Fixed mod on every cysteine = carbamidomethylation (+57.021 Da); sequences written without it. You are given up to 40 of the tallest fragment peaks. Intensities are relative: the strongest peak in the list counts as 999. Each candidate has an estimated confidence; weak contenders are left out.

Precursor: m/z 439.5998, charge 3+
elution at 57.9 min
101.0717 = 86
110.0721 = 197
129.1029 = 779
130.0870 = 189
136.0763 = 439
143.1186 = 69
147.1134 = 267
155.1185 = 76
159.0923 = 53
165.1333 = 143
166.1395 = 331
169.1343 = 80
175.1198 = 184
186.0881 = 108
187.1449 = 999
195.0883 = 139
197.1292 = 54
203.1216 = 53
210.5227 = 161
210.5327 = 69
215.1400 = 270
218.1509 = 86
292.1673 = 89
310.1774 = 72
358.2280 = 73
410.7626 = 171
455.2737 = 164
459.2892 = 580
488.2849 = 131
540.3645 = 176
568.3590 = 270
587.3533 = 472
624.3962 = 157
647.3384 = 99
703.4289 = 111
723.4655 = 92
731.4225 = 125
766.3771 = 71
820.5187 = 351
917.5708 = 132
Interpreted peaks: 175.1198 is y1 +R, 624.3962 is y5, 723.4655 is y6 +V, 820.5187 is y7 +P, 410.7626 is y7++, 917.5708 is y8 +P, 459.2892 is y8++, 215.1400 is b2 +TL, 197.1292 is b2-H2O, 187.1449 is a2, 110.0721 is imm H
Interpretation: TLANPPVAIHKR
P(correct): 99%
Close rivals: none
PTMs: none
Precursor error: +3.9 ppm
Backbone bonds with an ion: 6 of 11
Protein match: Large ribosomal subunit protein mL41 (mRpL41, Q7JZM8)
Species: Drosophila melanogaster
Observed mass: 1315.778 Da
Stretches of unproven order: T1-L2, A3-N4, A8-K11

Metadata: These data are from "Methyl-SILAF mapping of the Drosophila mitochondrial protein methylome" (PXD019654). The analysed material came from Drosophila melanogaster. Larvae grown on holidic food with light or isotope-labelled serine; total larval proteins reduced, alkylated, trypsin-digested, desalted on C18; LC-MS/MS on Q Exactive HF. Digestion was done with trypsin. MS/MS fragmentation: HCD.